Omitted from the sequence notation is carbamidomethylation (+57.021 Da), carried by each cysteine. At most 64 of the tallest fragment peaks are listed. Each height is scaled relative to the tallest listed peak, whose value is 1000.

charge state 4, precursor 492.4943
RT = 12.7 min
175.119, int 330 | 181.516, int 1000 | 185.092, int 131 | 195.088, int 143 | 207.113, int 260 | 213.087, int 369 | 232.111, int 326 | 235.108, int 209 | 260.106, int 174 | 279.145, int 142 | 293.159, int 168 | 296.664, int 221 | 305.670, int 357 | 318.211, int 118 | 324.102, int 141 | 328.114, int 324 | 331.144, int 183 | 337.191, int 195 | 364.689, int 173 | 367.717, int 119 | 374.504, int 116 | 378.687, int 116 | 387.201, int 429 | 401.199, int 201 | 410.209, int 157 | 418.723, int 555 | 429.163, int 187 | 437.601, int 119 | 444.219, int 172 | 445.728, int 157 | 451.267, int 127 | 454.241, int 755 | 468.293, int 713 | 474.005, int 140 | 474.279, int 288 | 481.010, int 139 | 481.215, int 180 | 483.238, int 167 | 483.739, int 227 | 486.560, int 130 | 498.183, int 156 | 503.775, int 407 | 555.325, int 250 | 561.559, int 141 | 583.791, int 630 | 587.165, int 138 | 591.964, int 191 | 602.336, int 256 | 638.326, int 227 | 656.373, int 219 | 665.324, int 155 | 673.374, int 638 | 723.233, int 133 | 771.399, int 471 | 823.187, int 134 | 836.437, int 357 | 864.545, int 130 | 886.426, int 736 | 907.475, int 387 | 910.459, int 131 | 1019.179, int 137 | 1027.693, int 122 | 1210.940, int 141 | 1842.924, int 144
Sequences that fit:
- GHKDSIYCVAYAQNGKR 99%
Intensity explained: 38%
Cleavages seen: 10 of 16
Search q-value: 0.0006
Protein match: Intraflagellar transport protein 122 homolog (IFT122, H9CTG6)
Position in protein: 57-73
Precursor neutral mass: 1965.948 Da
Matched peaks: y8^2 at 454.241 | y6 at 673.374 | y10^2 at 583.791 | y7^2 at 418.723 | y9^2 at 503.775 | y8 at 907.475 | y7 at 836.437 | y1 at 175.119 | y4 at 474.279 | y5 at 602.336 | b6 at 638.326 | b7^2 at 401.199 | y6^2 at 337.191 | internal-CVA at 331.144 | b8^2 at 481.215 | y5-17^2 at 293.159 | y8-17^2 at 445.728 | y7-17^2 at 410.209 | y11^2 at 665.324 | b2 at 195.088

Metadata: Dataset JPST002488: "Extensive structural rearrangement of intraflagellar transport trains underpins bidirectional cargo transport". Material from Chlamydomonas reinhardtii was analysed. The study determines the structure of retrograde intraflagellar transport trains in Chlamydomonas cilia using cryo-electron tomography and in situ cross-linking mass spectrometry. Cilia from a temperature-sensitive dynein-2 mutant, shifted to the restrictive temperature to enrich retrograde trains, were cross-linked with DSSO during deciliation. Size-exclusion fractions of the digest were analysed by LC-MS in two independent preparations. Sample details: strain: CC-4422 (dhc1b-3, mt+); genotype: dhc1b-3 temperature-sensitive dynein-2 heavy chain mutant; material: cilia; treatment: 34 °C for 10 hours, in situ DSSO cross-linking; medium: Tris-acetate-phosphate (TAP); extract: DSSO cross-linked peptides, size exclusion chromatography fraction; fraction: SEC B2. Proteolysis was carried out with trypsin. Instrument of acquisition: Orbitrap Eclipse.